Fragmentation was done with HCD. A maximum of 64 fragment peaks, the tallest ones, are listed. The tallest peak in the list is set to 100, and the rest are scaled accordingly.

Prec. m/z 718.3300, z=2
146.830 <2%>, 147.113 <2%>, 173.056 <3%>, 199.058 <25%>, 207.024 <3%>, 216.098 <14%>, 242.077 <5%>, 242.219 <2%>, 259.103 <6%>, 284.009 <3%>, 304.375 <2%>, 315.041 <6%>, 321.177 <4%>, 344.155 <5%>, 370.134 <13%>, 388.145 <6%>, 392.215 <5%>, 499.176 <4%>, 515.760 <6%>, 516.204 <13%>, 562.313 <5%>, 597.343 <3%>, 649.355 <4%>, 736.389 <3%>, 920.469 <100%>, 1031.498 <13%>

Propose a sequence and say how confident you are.
GDSQQPSSSGLASSK
Confidence: 0.90

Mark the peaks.
- 147.113: y1
- 173.056: b2
- 216.098: internal SQ
- 242.077: b3-H2O
- 321.177: y3
- 344.155: internal SQQ
- 370.134: b4-H2O
- 388.145: b4
- 392.215: y4
- 499.176: b5-NH3
- 515.760: y11-H2O^2
- 516.204: b5
- 562.313: y6
- 649.355: y7
- 736.389: y8
- 920.469: y10
- 1031.498: y11-NH3

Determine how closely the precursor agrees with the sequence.
Error in ppm: -9.2 (calculated m/z 718.3366).

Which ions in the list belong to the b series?
b2, b4 and b5.

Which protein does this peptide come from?
Nuclear pore complex protein Nup50 (NUP50, Q9UKX7), residues 135 to 149.